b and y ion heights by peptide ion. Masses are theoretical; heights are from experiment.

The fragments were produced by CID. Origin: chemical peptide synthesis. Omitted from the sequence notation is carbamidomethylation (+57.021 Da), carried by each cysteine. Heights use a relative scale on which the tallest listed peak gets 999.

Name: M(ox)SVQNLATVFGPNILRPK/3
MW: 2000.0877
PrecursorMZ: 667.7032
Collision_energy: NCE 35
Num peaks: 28
235.075 50 b2
244.166 30 y2
334.143 110 b3
400.267 30 y3
419.269 40 y7++
447.780 60 y8++
462.202 20 b4
513.351 40 y4
521.314 70 y9++
570.848 40 y10++
576.245 80 b5
621.372 160 y11++
626.435 30 y5
656.890 230 y12++
689.329 30 b6
713.432 140 y13++
740.478 10 y6
760.366 20 b7
770.454 400 y14++
834.483 999 y15++
837.531 60 y7
861.413 20 b8
879.472 40 b16++
884.017 440 y16++
894.552 80 y8
927.533 160 y17++
960.482 20 b9
1041.620 60 y9

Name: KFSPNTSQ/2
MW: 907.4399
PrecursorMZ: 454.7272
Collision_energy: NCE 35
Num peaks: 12
147.076 360 y1
234.108 350 y2
276.171 290 b2
335.156 70 y3
363.203 999 b3
381.693 20 b7++
449.199 110 y4
546.252 729 y5
574.298 140 b5
633.284 529 y6
675.346 350 b6
762.378 929 b7

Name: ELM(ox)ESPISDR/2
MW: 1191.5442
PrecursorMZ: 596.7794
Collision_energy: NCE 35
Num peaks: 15
175.119 20 y1
290.146 40 y2
377.178 300 y3
390.169 30 b3
475.716 150 y8++
490.262 20 y4
519.212 20 b4
532.258 30 y9++
587.315 999 y5
606.244 20 b5
674.347 220 y6
803.389 180 y7
816.381 20 b7
950.425 40 y8
1018.440 10 b9

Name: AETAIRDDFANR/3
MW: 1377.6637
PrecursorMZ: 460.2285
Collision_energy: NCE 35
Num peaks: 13
201.087 120 b2
289.162 10 y2
302.135 30 b3
321.682 20 b6++
360.199 40 y3
436.709 20 b8++
447.215 60 y7++
503.757 100 y8++
507.267 30 y4
510.243 20 b9++
539.275 100 y9++
589.799 999 y10++
737.321 10 y6

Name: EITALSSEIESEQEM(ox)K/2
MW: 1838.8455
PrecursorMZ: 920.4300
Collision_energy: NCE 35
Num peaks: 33
294.148 50 y2
344.182 20 b3
415.219 90 b4
423.191 110 y3
528.303 170 b5
551.249 290 y4
569.750 20 y9++
613.266 20 y10++
615.335 90 b6
656.782 10 y11++
680.292 200 y5
702.367 60 b7
713.324 40 y12++
748.843 110 y13++
767.324 999 y6
799.367 160 y14++
831.409 240 b8
855.909 10 y15++
896.367 789 y7
944.494 220 b9
1009.451 679 y8
1073.536 370 b10
1138.493 300 y9
1160.568 100 b11
1225.525 490 y10
1289.611 120 b12
1312.557 839 y11
1417.669 140 b13
1425.641 170 y12
1496.678 70 y13
1546.712 80 b14
1597.726 20 y14
1693.747 80 b15

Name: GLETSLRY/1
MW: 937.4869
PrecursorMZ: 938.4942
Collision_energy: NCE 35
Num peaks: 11
300.155 20 b3
338.182 40 y2
401.203 20 b4
451.266 50 y3
488.235 40 b5
538.298 80 y4
601.319 60 b6
639.346 999 y5
757.420 759 b7
768.389 40 y6
881.473 10 y7

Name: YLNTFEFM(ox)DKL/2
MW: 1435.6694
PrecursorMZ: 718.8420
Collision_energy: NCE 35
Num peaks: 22
260.197 60 y2
277.155 270 b2
375.224 100 y3
391.198 210 b3
492.245 180 b4
522.259 190 y4
523.747 40 y8++
580.768 140 y9++
637.310 50 y10++
639.314 230 b5
653.295 60 b10++
669.328 509 y5
768.356 240 b6
798.370 759 y6
915.425 80 b7
945.439 629 y7
1046.486 430 y8
1062.460 70 b8
1160.529 999 y9
1177.487 140 b9
1273.613 20 y10
1305.582 30 b10

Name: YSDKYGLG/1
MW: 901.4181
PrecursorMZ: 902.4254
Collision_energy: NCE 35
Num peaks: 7
366.130 20 b3
494.225 170 b4
537.303 60 y5
652.330 60 y6
657.288 390 b5
714.309 140 b6
827.393 999 b7

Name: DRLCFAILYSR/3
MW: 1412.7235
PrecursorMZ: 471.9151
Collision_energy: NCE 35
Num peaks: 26
175.119 30 y1
213.111 20 y3++
262.151 90 y2
269.653 190 y4++
272.135 10 b2
326.195 200 y5++
346.663 40 b5++
361.713 40 y6++
382.181 480 b6++
385.219 20 b3
425.214 899 y3
435.248 40 y7++
438.723 999 b7++
495.266 839 b8++
515.263 10 y8++
538.298 579 y4
545.250 40 b4
571.805 20 y9++
576.797 180 b9++
620.313 70 b10++
649.856 20 y10++
651.382 260 y5
692.318 40 b5
722.420 30 y6
763.356 190 b6
876.440 210 b7

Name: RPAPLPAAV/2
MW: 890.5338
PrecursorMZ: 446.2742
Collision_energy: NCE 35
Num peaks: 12
189.123 120 y2
254.161 60 b2
316.698 70 b6++
325.198 20 b3
352.216 240 b7++
357.213 310 y4
387.735 999 b8++
535.335 380 b5
567.350 20 y6
638.387 50 y7
703.425 320 b7
774.462 210 b8

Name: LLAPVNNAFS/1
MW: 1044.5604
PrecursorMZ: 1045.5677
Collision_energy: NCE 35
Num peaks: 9
494.334 20 b5
552.241 50 y5
608.377 20 b6
722.420 30 b7
748.362 999 y7
793.457 130 b8
819.400 400 y8
932.484 20 y9
940.525 410 b9

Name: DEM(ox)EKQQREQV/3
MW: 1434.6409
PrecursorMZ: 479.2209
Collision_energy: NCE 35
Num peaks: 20
245.077 180 b2
246.145 30 y2
325.129 10 b5++
330.177 20 y5++
375.187 30 y3
389.158 30 b6++
392.112 70 b3
394.206 40 y6++
453.187 100 b7++
458.254 539 y7++
521.155 50 b4
522.775 410 y8++
531.289 160 y4
595.759 150 b9++
596.293 999 y9++
649.250 40 b5
659.347 649 y5
660.814 709 y10++
777.308 10 b6
787.406 10 y6